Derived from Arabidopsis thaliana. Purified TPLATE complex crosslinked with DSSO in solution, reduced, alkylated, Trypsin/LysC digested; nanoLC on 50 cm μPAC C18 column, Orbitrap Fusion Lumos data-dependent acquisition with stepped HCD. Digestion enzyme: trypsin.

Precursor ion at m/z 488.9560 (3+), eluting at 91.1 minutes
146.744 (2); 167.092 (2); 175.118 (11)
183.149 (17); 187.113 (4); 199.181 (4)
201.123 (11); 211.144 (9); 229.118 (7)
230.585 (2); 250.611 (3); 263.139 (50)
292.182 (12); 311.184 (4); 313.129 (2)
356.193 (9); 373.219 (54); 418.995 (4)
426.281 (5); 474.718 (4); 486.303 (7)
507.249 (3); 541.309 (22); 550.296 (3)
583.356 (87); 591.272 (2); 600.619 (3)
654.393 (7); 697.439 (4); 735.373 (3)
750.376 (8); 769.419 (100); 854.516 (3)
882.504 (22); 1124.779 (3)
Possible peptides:
* (cam)-RLVDLDLPIPTR [likely]
Neutral mass: 1463.846 Da
Fragment assignments:
146.744 (2) unknown; 167.092 (2) unknown; 175.118 (11) y1
183.149 (17) LP-CO internal; 187.113 (4) y3^2; 199.181 (4) unknown
201.123 (11) DL-CO internal; 211.144 (9) LP internal; 229.118 (7) DL internal
230.585 (2) unknown; 250.611 (3) unknown; 263.139 (50) unknown
292.182 (12) y5^2; 311.184 (4) unknown; 313.129 (2) unknown
356.193 (9) y3-NH3; 373.219 (54) y3; 418.995 (4) unknown
426.281 (5) b3; 474.718 (4) unknown; 486.303 (7) y4
507.249 (3) unknown; 541.309 (22) b4; 550.296 (3) unknown
583.356 (87) y5; 591.272 (2) unknown; 600.619 (3) unknown
654.393 (7) b5; 697.439 (4) unknown; 735.373 (3) unknown
750.376 (8) unknown; 769.419 (100) b6; 854.516 (3) unknown
882.504 (22) b7; 1124.779 (3) unknown